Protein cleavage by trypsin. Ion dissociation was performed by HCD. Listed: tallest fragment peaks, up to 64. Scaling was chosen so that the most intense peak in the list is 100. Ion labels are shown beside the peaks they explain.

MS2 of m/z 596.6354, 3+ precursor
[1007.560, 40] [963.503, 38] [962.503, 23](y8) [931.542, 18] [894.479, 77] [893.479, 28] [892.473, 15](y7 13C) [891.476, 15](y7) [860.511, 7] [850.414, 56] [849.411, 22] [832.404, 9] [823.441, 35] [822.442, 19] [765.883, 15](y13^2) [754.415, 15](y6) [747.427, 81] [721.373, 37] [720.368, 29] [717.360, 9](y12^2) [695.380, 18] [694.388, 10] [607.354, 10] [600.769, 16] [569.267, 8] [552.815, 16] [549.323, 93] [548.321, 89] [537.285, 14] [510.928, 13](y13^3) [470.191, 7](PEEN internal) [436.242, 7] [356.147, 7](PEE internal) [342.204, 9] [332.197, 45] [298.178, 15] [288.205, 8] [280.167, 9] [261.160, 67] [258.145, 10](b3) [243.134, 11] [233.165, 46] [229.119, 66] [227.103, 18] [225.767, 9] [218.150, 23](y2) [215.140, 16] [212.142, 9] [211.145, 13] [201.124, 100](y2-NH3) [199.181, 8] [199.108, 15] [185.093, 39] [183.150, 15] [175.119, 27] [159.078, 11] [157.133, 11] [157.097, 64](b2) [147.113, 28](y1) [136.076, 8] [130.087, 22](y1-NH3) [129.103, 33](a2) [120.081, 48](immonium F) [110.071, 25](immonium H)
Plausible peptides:
* VGTPEENVAHFFEIAK - very high
Formula: C82H122N20O25; Mass error: -2.6 ppm; Intensity explained: 27%; Neutral mass: 1786.884 Da; Order not shown by the fragments: V1-G2, E5-V8, F11-I14
Looks chimeric with: DLLEGDPYLR, charge 2, m/z 595.81; its peaks: 175.119 (y1) | 229.119 (b2) | 288.205 (y2) | 342.204 (b3) | 548.321 (y4) | 720.368 (y6) | 849.411 (y7)